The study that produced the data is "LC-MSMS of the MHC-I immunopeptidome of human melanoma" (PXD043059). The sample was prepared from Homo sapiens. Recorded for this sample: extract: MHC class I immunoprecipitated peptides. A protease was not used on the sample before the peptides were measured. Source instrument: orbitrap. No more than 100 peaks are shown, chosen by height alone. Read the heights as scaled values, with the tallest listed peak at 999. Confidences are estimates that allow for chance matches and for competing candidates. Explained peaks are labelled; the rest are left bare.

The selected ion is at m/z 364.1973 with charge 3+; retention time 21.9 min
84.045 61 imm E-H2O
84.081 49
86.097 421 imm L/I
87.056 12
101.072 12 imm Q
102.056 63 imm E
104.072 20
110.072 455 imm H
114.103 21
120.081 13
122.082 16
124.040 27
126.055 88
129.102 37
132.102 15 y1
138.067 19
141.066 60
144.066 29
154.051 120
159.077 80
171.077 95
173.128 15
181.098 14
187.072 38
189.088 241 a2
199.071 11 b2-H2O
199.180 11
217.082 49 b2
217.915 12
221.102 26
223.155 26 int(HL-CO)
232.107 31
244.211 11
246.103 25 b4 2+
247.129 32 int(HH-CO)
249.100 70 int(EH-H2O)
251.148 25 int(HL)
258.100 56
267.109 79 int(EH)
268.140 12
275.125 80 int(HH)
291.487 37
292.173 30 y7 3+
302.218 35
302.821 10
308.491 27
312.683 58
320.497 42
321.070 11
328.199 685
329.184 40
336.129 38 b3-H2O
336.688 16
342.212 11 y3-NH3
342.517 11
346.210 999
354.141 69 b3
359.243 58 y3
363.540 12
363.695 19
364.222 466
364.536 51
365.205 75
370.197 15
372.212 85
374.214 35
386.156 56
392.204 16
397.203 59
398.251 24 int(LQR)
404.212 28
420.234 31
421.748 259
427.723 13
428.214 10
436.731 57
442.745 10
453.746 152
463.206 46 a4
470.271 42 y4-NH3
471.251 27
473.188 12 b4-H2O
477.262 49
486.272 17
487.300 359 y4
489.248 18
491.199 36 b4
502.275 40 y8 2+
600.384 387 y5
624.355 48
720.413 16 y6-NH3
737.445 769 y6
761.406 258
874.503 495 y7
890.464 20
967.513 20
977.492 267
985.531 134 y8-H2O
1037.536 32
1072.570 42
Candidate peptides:
* SEHHLQRAI (0.99)
Elemental formula: C46H75N17O14; Calculated mass: 1089.5679 Da; Error: +1.9 ppm; Share of listed intensity explained: 45%